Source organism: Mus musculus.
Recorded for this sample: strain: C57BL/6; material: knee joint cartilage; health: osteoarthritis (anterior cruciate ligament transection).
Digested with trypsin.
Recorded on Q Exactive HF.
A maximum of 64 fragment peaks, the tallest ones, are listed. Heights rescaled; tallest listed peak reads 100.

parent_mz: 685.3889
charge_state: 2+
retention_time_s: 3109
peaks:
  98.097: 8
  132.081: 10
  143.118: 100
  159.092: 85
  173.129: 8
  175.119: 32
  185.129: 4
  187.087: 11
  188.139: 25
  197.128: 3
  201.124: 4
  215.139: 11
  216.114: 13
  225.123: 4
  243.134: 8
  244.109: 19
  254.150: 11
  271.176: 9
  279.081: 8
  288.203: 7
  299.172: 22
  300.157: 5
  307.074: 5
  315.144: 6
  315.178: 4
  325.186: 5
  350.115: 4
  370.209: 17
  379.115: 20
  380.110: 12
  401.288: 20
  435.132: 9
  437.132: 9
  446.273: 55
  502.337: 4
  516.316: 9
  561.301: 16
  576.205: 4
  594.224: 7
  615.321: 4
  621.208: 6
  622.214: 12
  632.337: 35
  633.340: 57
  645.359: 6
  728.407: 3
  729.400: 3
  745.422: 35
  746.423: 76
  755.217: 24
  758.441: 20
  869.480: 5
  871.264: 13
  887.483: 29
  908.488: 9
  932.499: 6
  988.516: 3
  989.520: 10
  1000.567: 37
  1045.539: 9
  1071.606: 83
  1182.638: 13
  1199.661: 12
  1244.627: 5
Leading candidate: [Carbamidomethyl]-IQAIELEDLLR, probable
Modifications: carbamidomethylation on the N-terminus | Molecular formula: C60H104N16O20 | Monoisotopic mass: 1368.7613 Da | Matched intensity: 37% | Bond coverage: 10 of 10 | From protein: Biglycan (Bgn, P28653) | Location: 242-252 | Measured neutral mass: 1368.763 Da | Order taken from the database: none
Fragment matches: 143.118 -> a1+, 175.119 -> y1+, 271.176 -> a2+, 288.203 -> y2+, 299.172 -> b2+, 370.209 -> b3+, 401.288 -> y3+, 516.316 -> y4+, 645.359 -> y5+, 758.441 -> y6+, 869.480 -> y7-H2O+, 887.483 -> y7+, 1000.567 -> y8+, 1071.606 -> y9+, 1182.638 -> y10-NH3+, 1199.661 -> y10+